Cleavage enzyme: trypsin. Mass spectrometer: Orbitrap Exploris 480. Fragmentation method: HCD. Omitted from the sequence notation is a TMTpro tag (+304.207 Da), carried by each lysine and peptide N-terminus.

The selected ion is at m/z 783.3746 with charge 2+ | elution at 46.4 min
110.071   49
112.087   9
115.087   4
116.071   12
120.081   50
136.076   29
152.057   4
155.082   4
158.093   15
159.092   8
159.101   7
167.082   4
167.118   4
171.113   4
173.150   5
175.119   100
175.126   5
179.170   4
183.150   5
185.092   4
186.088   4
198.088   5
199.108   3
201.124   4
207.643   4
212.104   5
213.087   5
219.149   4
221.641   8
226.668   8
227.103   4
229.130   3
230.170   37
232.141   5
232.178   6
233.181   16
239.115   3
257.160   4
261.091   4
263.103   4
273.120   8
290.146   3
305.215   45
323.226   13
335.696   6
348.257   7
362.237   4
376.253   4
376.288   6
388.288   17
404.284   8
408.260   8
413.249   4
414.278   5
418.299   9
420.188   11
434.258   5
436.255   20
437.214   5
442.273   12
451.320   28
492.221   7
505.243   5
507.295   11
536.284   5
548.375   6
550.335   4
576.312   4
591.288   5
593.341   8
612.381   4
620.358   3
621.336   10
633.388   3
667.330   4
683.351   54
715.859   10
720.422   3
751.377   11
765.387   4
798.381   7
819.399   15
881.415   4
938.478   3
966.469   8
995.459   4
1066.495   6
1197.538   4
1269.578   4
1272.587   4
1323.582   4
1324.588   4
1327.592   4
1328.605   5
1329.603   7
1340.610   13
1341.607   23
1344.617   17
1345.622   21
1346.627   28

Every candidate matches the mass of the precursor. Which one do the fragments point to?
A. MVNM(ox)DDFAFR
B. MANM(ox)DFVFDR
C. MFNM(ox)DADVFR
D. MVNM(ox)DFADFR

Answer: B

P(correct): 99%
Peak annotations: 112.087 R-NH3 immonium | 120.081 F immonium | 158.093 y1-NH3 | 175.119 y1 | 273.120 y2-NH3 | 290.146 y2 | 305.215 whole tag | 408.260 a1 | 420.188 y3-NH3 | 436.255 b1 | 437.214 y3 | 507.295 b2 | 536.284 y4 | 593.341 a3 | 621.336 b3 | 683.351 y5 | 751.377 p-CH4SO²⁺ | 798.381 y6 | 819.399 b5-CH4SO | 881.415 y7-CH4SO | 966.469 b6-CH4SO | 995.459 y8-CH4SO | 1066.495 y9-CH4SO